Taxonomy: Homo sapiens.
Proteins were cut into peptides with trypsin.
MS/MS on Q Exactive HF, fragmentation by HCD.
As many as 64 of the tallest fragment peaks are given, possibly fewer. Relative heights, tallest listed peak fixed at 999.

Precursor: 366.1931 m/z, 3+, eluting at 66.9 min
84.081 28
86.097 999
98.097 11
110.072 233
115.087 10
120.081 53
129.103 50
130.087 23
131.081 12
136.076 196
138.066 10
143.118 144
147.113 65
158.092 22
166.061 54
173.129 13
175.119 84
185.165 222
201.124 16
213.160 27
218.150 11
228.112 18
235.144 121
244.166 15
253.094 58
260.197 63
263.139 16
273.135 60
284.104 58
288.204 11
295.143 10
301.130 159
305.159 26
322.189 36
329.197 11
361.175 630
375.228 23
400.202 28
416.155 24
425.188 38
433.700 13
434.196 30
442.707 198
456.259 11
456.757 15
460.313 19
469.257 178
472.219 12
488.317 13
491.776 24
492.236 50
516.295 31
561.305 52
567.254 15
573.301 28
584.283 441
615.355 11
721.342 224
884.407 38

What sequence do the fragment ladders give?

The 3+ precursor at m/z 366.1931 corresponds to a neutral mass of 1095.557 Da.

Here is the y series, read from the C-terminus and starting from water plus a proton (19.018):
y1 175.119: +156.101 = R
y2 322.189: +147.070 = F
y3 469.257: +147.068 = F
y4 584.283: +115.026 = D
y5 721.342: +137.059 = H
y6 884.407: +163.065 = Y
Subtract the last y ion from the whole peptide (MH+): 212.16 = a gap that fits L/I + V (order open)

Result: [212.16]YHDFFR, incomplete where a mass is shown.

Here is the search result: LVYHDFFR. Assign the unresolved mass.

LV accounts for the 212.16 gap (calc. 212.152).
Its calculated mass is 1095.550 Da, and the precursor gives 1095.557.

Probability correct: 0.99
Marked peaks: 86.097 = Imm-L/I | 361.175 = y5++ | 584.283 = y4+ | 110.072 = Imm-H | 721.342 = y5+ | 185.165 = a2+ | 442.707 = y6++ | 136.076 = Imm-Y | 469.257 = y3+ | 301.130 = int. YH | 235.144 = int. VY-CO | 175.119 = y1+ | 273.135 = int. YH-CO | 253.094 = int. HD | 120.081 = Imm-F | 492.236 = y7++ | 884.407 = y6+ | 322.189 = y2+ | 434.196 = y6-NH3++ | 213.160 = b2+ | 305.159 = y2-NH3+ | 416.155 = int. YHD | 158.092 = y1-NH3+ | 263.139 = int. VY | 567.254 = y4-NH3+ | 433.700 = y6-H2O++ | 295.143 = int. FF